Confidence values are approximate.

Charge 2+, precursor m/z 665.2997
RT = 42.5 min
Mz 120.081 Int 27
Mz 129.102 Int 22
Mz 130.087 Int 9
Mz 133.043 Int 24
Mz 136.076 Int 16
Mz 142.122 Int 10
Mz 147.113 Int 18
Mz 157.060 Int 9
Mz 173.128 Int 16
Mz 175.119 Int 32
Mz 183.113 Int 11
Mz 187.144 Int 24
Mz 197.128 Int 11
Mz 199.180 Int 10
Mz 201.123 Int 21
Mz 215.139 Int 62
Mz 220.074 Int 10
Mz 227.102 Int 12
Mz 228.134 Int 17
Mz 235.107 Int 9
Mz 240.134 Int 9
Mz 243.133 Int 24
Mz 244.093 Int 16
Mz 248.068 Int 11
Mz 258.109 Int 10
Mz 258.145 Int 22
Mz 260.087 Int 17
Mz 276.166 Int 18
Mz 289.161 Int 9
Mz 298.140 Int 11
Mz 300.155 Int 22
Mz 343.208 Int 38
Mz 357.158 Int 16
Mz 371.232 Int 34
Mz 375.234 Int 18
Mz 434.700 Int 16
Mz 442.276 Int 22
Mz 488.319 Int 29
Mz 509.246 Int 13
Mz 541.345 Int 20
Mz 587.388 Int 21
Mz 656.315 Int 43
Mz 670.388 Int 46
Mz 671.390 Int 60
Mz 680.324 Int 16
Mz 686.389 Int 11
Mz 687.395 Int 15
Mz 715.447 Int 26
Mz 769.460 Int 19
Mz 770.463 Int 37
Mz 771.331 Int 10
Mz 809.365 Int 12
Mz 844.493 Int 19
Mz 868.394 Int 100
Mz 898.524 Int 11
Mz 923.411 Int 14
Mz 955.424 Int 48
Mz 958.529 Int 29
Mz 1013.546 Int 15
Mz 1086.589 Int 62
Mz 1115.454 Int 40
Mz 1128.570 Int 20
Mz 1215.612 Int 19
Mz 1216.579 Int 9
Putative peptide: LTC[Carbamidomethyl]SPDFGYGGR
How sure: 99%
Close rivals: none close
Mods: carbamidomethylation on C3
Elemental formula: C57H84N16O19S
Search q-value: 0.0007
Ions assigned:
y8: 868.394
b2: 215.139
y9: 955.424
y6: 656.315
y10: 1115.454
y1: 175.119
imm. F: 120.081
a2: 187.144
imm. C(cam): 133.043
b3-H2O: 357.158
y8++: 434.700
imm. Y: 136.076
y5: 509.246
b2-H2O: 197.128
y3: 289.161
Likely co-fragmented peptide: LEGANEQVLVTR/2 at m/z 664.87, with b2 243.133, y2 276.166, b3 300.155, y3 375.234, y4 488.319, y5 587.388, y6 715.447, y7 844.493, y8 958.529, y10 1086.589

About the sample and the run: Protein digestion was performed with trypsin. Acquired with HCD fragmentation.